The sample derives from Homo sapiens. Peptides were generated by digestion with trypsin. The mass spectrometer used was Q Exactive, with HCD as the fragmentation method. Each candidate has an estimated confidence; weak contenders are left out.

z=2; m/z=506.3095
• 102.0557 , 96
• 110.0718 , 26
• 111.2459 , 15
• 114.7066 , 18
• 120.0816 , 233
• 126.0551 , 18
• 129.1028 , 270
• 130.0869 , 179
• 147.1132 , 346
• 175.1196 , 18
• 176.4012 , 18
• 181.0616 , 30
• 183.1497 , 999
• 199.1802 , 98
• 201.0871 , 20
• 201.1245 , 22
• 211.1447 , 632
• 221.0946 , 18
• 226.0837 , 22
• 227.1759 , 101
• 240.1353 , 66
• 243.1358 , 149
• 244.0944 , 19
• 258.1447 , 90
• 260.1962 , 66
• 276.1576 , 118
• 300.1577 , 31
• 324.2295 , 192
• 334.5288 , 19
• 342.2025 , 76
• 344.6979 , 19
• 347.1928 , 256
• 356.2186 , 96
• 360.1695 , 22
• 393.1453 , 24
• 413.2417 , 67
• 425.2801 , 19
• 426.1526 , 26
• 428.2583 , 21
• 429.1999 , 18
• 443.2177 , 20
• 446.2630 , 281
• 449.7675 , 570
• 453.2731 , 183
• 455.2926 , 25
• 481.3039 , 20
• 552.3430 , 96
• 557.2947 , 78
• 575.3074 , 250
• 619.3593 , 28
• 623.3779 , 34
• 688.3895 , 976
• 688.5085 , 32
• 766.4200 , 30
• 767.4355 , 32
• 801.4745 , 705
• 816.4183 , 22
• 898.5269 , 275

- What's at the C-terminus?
  K, lysine.

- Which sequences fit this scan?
  LPLLEVAEK [very strong]

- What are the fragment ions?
  183.1497 -> a2 | 688.3895 -> y6 | 801.4745 -> y7 | 211.1447 -> b2 | 449.7675 -> y8²⁺ | 147.1132 -> y1 | 446.2630 -> y4 | 898.5269 -> y8 | 129.1028 -> y1-H2O | 347.1928 -> y3 | 575.3074 -> y5 | 324.2295 -> b3 | 453.2731 -> int PLLE | 130.0869 -> y1-NH3 | 243.1358 -> int LE | 276.1576 -> y2 | 227.1759 -> int LL | 199.1802 -> int LL-CO | 552.3430 -> int PLLEV | 356.2186 -> int LLE | 102.0557 -> immonium E | 258.1447 -> y2-H2O | 557.2947 -> y5-H2O | 342.2025 -> int LEV | 413.2417 -> int LEVA | 623.3779 -> int PLLEVA | 300.1577 -> int EVA | 201.0871 -> int AE | 344.6979 -> y6²⁺ | 429.1999 -> int EVAE

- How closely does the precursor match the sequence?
  Calc. m/z 506.3079, error +3.2 ppm.

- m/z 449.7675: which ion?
  m/z 449.7675 = y8²⁺; the last 8 residues (PLLEVAEK), charge 2+.

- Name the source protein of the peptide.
  Olfactomedin-like protein 3 (OLFML3, Q9NRN5), residues 63 to 71.